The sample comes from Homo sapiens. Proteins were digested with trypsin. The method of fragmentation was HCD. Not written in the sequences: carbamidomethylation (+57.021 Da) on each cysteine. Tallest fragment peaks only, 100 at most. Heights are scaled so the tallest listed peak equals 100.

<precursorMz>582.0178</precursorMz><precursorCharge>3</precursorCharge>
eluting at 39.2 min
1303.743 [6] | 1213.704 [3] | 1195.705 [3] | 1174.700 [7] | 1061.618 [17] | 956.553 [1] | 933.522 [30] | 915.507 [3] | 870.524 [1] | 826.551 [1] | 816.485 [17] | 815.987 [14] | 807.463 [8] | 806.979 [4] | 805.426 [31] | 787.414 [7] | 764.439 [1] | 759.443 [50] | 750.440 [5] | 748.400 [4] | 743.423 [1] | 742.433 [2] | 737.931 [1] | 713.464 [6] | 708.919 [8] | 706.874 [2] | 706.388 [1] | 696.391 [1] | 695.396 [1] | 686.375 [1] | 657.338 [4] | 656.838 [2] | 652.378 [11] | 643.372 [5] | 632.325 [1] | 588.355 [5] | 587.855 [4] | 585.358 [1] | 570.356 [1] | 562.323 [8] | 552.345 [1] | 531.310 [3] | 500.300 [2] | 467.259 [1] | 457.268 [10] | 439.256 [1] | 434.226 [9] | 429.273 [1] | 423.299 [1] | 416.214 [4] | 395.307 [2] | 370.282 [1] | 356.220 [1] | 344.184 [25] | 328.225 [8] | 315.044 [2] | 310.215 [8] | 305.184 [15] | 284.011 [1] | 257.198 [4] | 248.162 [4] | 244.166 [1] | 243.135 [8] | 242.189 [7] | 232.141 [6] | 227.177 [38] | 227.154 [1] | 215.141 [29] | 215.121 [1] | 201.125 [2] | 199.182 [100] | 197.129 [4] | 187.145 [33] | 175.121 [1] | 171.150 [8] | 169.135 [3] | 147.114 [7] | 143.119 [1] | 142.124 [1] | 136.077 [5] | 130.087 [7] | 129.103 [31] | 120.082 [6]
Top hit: ILTIEIKKGWKEGTK (very strong, 99%)
Calculated mass: 1743.0295 Da | Explained intensity: 87% | Bond coverage: 14 of 14 | Protein match: DnaJ homolog subfamily B member 4 (DNAJB4, Q9UDY4) | Residues: 199-213 | Taxon: Homo sapiens | Neutral mass: 1743.032 Da
Interpreted peaks:
y1-H2O: 129.103
y1-NH3: 130.087
y1: 147.114
int LT-CO: 187.145
int LT-H2O: 197.129
a2: 199.182
int LT: 215.141
b2: 227.177
int IK: 242.189
int IE: 243.135
y2: 248.162
int KK: 257.198
y3: 305.184
b3-H2O: 310.215
b3: 328.225
int TIE: 344.184
int IEI: 356.220
int IKK: 370.282
y4-H2O: 416.214
b4-H2O: 423.299
y4: 434.226
int LTIE: 457.268
y8++: 467.259
int KKGW: 500.300
y9++: 531.310
b5-H2O: 552.345
y5: 562.323
b5: 570.356
y10++: 587.855
y10++ isotope: 588.355
y11-H2O++: 643.372
y11++: 652.378
y12++: 708.919
y6: 748.400
y13-H2O++: 750.440
y13++: 759.443
y7-H2O: 787.414
y7: 805.426
y14-H2O++: 806.979
y14++: 815.987
y14++ isotope: 816.485
y8-H2O: 915.507
y8: 933.522
y9: 1061.618
y10: 1174.700
y11: 1303.743